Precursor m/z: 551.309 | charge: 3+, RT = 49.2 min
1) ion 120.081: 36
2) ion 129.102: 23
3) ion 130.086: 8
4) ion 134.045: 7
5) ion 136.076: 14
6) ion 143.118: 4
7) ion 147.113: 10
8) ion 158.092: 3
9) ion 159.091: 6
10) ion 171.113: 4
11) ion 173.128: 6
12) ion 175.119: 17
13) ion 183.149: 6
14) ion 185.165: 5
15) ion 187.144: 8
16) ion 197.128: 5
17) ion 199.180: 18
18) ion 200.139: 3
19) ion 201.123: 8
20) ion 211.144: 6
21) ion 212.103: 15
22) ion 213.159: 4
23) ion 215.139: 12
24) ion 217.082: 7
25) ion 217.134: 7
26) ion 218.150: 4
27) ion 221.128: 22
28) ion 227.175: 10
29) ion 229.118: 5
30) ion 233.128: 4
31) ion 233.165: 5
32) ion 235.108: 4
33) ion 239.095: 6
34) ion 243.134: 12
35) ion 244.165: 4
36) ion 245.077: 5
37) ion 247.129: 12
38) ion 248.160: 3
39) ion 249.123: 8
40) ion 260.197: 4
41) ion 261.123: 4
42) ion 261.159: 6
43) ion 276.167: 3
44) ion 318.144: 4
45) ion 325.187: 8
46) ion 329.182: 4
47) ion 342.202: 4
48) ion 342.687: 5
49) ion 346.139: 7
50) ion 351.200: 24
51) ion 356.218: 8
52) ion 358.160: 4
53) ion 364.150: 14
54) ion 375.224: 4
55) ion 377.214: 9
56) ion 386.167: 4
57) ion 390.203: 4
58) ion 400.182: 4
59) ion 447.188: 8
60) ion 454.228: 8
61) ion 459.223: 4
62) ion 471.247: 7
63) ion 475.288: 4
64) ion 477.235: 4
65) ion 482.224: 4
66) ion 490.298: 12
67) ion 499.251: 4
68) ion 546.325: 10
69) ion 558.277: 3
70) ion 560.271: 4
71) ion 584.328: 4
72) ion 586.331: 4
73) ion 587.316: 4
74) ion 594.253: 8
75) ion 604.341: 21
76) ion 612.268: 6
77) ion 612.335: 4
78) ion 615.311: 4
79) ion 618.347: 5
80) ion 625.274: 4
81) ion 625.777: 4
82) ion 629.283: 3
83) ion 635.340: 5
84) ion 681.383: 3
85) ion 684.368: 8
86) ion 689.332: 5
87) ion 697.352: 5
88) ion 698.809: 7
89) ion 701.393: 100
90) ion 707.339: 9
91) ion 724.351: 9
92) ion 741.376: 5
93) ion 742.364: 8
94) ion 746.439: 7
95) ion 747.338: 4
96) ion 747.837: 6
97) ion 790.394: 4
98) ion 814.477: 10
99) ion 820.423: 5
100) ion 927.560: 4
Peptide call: TFSEFLLLPNLTTR
Assignment confidence: 99%
Runners-up: none close
Modified residues: none
Elemental formula: C77H122N18O22
Calculated mass: 1650.8981 Da
Explained intensity: 58%
Backbone bonds with an ion: 10 of 13
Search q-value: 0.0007
From protein: Inosine-5'-monophosphate dehydrogenase GuaB (guaB, L7VNY5)
Location: 11-24
Protein's organism: Thermoclostridium stercorarium
Observed mass: 1650.905 Da
Annotated peaks: 175.119 y(1); 276.167 y(2); 377.214 y(3); 490.298 y(4); 604.341 y(5); 701.393 y(6); 351.200 y(6)++; 814.477 y(7); 927.560 y(8); 249.123 b(2); 612.268 b(5); 158.092 y(1)-NH3; 586.331 y(5)-H2O; 587.316 y(5)-NH3; 684.368 y(6)-NH3; 342.687 y(6)-NH3++; 318.144 b(3)-H2O; 447.188 b(4)-H2O; 594.253 b(5)-H2O; 707.339 b(6)-H2O; 820.423 b(7)-H2O; 221.128 a(2); 183.149 internal LP-CO; 187.144 internal LT-CO; 197.128 internal LT-H2O; 199.180 internal LL-CO; 211.144 internal LP; 212.103 internal PN; 215.139 internal LT; 217.082 internal SE; 227.175 internal LL; 233.165 internal FL-CO; 235.108 internal FS; 261.159 internal FL; 325.187 internal LPN; 329.182 internal NLT; 346.139 internal FSE-H2O; 364.150 internal FSE; 390.203 internal EFL; 477.235 internal SEFL; 120.081 immonium F

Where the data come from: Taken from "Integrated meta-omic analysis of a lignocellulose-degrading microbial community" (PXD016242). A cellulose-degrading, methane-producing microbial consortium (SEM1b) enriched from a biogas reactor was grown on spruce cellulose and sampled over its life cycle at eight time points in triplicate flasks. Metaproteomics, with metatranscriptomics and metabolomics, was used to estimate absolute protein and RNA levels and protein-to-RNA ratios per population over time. The protease used was trypsin. The measurements used Q Exactive as the mass spectrometer and HCD for fragmentation.